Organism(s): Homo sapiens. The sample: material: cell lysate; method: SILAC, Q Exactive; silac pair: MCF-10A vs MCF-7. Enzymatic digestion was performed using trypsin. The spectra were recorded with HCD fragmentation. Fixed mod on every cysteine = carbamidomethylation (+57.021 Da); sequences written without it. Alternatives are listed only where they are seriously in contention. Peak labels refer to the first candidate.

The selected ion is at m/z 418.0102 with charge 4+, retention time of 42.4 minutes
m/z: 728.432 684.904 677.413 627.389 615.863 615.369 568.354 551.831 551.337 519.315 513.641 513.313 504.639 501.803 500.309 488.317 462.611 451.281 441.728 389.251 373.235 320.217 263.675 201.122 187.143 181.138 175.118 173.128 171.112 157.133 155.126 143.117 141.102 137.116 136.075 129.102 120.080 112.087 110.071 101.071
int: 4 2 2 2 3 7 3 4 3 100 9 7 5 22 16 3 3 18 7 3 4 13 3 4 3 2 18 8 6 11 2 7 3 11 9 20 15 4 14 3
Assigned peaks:
101.071,Imm-Q
112.087,Imm-R-NH3
143.117,a2
171.112,b2
173.128,internal-VT-CO
175.118,y1
201.122,internal-VT
373.235,y6²⁺
389.251,y3
451.281,y8²⁺
462.611,y12³⁺
488.317,y4
500.309,y13³⁺
501.803,y9²⁺
519.315,y14³⁺
551.337,y10²⁺
568.354,b5
615.369,y11²⁺
627.389,y5-NH3
684.904,y12-NH3²⁺
728.432,y6-NH3
Shortlist:
* LGLRQVTGVTRVTIR: 99%
Modifications: none
Precursor error: -2.5 ppm
Share of listed intensity explained: 63%